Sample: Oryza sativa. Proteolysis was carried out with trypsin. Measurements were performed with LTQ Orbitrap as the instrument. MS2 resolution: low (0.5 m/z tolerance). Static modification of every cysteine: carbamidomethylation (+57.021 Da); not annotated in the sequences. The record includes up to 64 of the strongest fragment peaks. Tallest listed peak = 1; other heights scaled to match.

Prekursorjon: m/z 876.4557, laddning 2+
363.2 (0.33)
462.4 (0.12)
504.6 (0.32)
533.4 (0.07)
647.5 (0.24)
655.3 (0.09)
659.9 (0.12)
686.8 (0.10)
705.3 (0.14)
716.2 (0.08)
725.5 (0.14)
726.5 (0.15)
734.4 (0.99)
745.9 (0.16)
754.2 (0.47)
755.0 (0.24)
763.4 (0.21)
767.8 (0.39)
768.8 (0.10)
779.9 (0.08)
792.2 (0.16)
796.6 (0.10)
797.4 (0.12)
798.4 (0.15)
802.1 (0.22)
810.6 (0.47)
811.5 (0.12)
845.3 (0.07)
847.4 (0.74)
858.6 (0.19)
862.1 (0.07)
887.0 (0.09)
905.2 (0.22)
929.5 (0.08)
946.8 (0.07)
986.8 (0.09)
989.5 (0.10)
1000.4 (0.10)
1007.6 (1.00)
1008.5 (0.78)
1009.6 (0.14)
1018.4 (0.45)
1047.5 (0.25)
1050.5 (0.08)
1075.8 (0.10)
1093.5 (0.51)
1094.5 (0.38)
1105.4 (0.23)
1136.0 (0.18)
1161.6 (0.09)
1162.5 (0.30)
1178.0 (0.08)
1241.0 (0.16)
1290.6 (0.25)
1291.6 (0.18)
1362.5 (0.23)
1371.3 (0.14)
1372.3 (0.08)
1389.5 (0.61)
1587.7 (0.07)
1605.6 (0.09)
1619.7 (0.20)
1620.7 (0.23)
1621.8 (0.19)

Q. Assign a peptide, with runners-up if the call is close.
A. LLYAEDSLISNAVSEK
Chance of being right: 0.99

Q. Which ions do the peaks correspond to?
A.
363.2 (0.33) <y3+>
462.4 (0.12) <y4+>
504.6 (0.32) <?>
533.4 (0.07) <y5+>
647.5 (0.24) <y6+>
655.3 (0.09) <?>
659.9 (0.12) <?>
686.8 (0.10) <?>
705.3 (0.14) <b6+>
716.2 (0.08) <y7-H2O+>
725.5 (0.14) <?>
726.5 (0.15) <?>
734.4 (0.99) <y7+>
745.9 (0.16) <?>
754.2 (0.47) <?>
755.0 (0.24) <?>
763.4 (0.21) <y14++>
767.8 (0.39) <?>
768.8 (0.10) <?>
779.9 (0.08) <?>
792.2 (0.16) <b7+>
796.6 (0.10) <?>
797.4 (0.12) <?>
798.4 (0.15) <?>
802.1 (0.22) <?>
810.6 (0.47) <?>
811.5 (0.12) <?>
845.3 (0.07) <?>
847.4 (0.74) <y8+>
858.6 (0.19) <?>
862.1 (0.07) <?>
887.0 (0.09) <?>
905.2 (0.22) <b8+>
929.5 (0.08) <?>
946.8 (0.07) <?>
986.8 (0.09) <?>
989.5 (0.10) <?>
1000.4 (0.10) <b9-H2O+>
1007.6 (1.00) <?>
1008.5 (0.78) <?>
1009.6 (0.14) <?>
1018.4 (0.45) <b9+>
1047.5 (0.25) <y10+>
1050.5 (0.08) <?>
1075.8 (0.10) <?>
1093.5 (0.51) <?>
1094.5 (0.38) <?>
1105.4 (0.23) <b10+>
1136.0 (0.18) <?>
1161.6 (0.09) <?>
1162.5 (0.30) <y11+>
1178.0 (0.08) <?>
1241.0 (0.16) <?>
1290.6 (0.25) <b12+>
1291.6 (0.18) <?>
1362.5 (0.23) <y13+>
1371.3 (0.14) <?>
1372.3 (0.08) <?>
1389.5 (0.61) <b13+>
1587.7 (0.07) <b15-H2O+>
1605.6 (0.09) <b15+>
1619.7 (0.20) <?>
1620.7 (0.23) <y15-H2O+>
1621.8 (0.19) <y15-H2O+ iso1>

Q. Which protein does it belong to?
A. Nuclear pore complex protein Nup155 (Os06g0305200, A0A0P0WVP2), residues 587 to 602 (other genes whose proteins hold it: 1).

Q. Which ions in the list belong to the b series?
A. b6, b7, b8, b9, b10, b12, b13 and b15.

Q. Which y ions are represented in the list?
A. y3, y4, y5, y6, y7, y8, y10, y11, y13 and y14.